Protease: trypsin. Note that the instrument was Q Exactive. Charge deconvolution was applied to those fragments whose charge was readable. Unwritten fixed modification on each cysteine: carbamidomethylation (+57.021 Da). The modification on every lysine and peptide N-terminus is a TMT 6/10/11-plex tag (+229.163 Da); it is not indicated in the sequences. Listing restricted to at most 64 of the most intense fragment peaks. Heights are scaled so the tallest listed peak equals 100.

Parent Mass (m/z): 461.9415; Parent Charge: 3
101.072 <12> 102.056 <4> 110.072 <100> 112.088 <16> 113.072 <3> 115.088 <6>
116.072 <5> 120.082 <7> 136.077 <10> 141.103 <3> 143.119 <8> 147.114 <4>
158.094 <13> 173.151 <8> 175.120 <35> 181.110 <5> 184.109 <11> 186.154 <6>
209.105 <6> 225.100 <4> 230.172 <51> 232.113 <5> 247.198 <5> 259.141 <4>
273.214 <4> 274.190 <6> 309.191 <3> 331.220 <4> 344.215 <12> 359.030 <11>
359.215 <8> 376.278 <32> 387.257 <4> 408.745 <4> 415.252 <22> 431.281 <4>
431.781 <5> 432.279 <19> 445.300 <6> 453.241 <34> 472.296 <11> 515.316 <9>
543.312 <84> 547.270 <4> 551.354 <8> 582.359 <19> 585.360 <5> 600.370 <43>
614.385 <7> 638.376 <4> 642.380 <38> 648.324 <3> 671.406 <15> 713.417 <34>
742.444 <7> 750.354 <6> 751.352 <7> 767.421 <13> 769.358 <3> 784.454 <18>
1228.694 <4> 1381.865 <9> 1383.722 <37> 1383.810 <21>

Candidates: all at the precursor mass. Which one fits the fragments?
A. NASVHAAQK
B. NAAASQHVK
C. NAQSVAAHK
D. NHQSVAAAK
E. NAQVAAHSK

(E)

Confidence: 99%
Annotation:
101.07	Q immonium
110.07	H immonium
181.11	AH-CO internal
209.11	AH internal
225.10	HS internal
230.17	tag ion
344.22	b1
376.28	y1
387.26	a2
415.25	b2
445.30	y2-H2O
515.32	a3
543.31	b3
582.36	y3-H2O
600.37	y3
614.39	a4
642.38	b4
671.41	y4
713.42	b5
742.44	y5
767.42	b6-NH3
784.45	b6
1383.81	parent